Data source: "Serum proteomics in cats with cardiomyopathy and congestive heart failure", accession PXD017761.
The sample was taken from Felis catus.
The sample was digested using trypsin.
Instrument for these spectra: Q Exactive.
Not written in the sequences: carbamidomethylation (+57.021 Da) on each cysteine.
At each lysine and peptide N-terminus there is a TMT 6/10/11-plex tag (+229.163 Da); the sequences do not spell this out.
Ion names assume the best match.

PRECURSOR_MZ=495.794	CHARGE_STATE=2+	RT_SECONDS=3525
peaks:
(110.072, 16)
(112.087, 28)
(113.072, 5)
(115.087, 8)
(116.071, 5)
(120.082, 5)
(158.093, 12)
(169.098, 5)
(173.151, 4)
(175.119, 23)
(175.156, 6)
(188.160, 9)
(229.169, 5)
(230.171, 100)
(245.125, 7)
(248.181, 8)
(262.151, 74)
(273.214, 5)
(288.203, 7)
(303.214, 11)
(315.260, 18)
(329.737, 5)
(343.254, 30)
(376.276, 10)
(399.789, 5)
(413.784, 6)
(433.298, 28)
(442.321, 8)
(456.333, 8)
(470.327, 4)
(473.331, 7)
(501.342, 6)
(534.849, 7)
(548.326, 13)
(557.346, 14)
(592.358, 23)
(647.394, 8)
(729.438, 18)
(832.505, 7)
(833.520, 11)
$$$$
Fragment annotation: 175.119 = y1 +R, 262.151 = y2 +S, 343.254 = b1 +I, 729.438 = b5, 158.093 = y1-17, 245.125 = y2-17, 315.260 = a1, 112.087 = R-17 immonium, 230.171 = cleaved tag
Matches: {"ILTGN[Deamidated]SR": "very high"}
Formula: C39[13C]4H76N11[15N]O14 | Calculated mass: 989.5708 Da | Intensity explained: 54% | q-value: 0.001 | From protein: Pigment epithelium-derived factor (SERPINF1, Q95121) | Residues: 166-172 | Species: Bos taurus | Order not shown by the fragments: L2-N5